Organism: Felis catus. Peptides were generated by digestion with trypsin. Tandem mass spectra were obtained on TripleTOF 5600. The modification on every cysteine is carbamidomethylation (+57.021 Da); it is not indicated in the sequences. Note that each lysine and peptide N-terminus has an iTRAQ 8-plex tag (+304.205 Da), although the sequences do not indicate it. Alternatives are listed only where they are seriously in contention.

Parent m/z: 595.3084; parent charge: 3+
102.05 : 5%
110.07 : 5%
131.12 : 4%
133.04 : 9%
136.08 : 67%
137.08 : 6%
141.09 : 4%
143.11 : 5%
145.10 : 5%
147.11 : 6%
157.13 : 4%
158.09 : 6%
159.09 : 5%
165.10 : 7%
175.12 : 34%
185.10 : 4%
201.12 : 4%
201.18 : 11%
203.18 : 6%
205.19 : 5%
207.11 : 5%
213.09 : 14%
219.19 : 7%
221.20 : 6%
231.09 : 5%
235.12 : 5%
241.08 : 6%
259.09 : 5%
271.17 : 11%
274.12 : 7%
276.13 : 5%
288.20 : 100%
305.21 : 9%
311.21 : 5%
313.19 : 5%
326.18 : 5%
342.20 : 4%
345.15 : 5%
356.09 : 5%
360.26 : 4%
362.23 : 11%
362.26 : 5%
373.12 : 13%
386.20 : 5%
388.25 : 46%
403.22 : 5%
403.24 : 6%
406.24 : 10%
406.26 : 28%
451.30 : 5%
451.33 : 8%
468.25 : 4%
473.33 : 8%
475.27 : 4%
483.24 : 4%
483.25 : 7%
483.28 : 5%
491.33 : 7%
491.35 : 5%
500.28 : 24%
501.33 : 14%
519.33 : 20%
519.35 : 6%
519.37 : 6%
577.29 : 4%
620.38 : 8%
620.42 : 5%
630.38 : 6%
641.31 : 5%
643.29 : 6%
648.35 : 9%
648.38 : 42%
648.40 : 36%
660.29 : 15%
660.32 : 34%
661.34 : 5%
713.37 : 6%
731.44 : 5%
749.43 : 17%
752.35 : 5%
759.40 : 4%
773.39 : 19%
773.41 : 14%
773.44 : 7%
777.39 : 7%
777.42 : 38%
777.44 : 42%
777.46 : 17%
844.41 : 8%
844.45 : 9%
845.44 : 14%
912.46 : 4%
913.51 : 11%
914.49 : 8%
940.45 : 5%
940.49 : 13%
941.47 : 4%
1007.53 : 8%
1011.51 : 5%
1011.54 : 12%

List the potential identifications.
TIEEYAICPDLR (99%)

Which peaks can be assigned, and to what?
136.08 = imm Y, 137.08 = imm Y isotope, 158.09 = y1-NH3, 175.12 = y1, 185.10 = int(PD-CO), 213.09 = int(PD), 271.17 = y2-NH3, 288.20 = y2, 305.21 = tag ion, 386.20 = y3-NH3, 403.24 = y3, 406.26 = b1, 483.25 = y4-NH3, 491.35 = a2, 500.28 = y4, 501.33 = b2-H2O, 519.35 = b2, 630.38 = b3-H2O, 643.29 = y5-NH3, 648.40 = b3, 660.32 = y5, 773.39 = y6, 777.44 = b4, 844.45 = y7, 940.49 = b5, 1007.53 = y8, 1011.54 = b6

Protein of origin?
Phosphoglucomutase 5 (PGM5, A0ABI7ZEQ0), residues 158 to 169.

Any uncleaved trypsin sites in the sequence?
Missed cleavages: none.

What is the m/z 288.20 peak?
m/z 288.20 is labelled y2, which refers to the last 2 residues (LR), charge 1+.

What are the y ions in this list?
y1, y2, y3, y4, y5, y6, y7 and y8.